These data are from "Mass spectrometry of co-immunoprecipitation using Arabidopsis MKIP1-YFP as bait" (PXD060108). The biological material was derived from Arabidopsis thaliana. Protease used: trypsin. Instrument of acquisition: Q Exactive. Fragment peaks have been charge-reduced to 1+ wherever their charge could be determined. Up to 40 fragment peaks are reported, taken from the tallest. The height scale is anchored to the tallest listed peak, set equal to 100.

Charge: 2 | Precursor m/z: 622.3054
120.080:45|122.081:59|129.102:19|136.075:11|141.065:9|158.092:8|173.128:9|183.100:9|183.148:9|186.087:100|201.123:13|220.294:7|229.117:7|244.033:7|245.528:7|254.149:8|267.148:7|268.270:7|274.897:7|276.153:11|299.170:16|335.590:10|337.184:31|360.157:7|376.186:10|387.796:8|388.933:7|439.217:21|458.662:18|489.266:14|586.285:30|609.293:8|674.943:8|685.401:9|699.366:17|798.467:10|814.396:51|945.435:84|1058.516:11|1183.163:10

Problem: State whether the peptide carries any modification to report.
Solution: No, none.

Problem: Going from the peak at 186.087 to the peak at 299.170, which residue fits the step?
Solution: For a gap of 113.083, the match is leucine or isoleucine (L/I), with residue mass 113.084.

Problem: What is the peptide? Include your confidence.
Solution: ANIMDIFYEK
Confidence: secure

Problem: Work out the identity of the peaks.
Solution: {"F immonium": 120.080, "y1-H2O": 129.102, "Y immonium": 136.075, "a2": 158.092, "b2": 186.087, "int(DI-CO)": 201.123, "int(DI)": 229.117, "y2": 276.153, "b3": 299.170, "int(IMD)": 360.157, "int(DIF)": 376.186, "y3": 439.217, "y4": 586.285, "y5": 699.366, "y6": 814.396, "y7": 945.435, "y8": 1058.516}